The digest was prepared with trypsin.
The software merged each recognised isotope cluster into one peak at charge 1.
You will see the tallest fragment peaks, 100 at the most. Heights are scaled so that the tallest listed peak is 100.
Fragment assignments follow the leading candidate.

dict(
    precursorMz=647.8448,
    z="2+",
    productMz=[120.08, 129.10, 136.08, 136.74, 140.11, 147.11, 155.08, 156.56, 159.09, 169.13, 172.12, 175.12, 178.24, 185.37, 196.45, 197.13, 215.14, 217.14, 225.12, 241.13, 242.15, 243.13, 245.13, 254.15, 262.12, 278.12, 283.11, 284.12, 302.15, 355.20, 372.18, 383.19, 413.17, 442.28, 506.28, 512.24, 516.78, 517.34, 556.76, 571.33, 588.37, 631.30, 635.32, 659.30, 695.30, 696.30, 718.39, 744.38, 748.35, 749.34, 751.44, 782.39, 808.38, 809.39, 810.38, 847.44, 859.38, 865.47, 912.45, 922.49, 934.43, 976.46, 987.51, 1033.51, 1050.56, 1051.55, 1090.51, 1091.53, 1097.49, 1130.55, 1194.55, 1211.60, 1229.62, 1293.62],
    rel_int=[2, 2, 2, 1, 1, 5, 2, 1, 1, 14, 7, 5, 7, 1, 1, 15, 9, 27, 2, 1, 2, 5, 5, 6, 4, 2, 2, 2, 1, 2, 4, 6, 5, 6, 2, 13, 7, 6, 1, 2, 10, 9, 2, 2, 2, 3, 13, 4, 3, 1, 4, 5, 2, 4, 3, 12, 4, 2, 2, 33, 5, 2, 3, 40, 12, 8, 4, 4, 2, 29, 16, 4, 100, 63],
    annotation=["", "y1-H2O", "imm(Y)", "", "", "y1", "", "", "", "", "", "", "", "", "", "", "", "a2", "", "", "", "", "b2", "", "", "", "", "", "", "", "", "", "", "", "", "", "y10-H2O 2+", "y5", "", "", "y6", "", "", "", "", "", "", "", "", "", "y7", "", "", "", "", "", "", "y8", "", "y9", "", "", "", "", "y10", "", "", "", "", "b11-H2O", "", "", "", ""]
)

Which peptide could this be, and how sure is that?
MLQGNYAGSLLK
Reliability: 99%

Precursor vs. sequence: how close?
Using the theoretical m/z of 647.8448, one obtains an error of 0.0 ppm.

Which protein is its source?
CCA tRNA nucleotidyltransferase 1, mitochondrial-like (LOC113506729, A0A7E5WYV7, Trichoplusia ni), residues 263 to 274 (shared; other genes: 1).

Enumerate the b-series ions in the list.
b2.

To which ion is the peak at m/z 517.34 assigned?
m/z 517.34 = y5; the last 5 residues (GSLLK), charge 1+.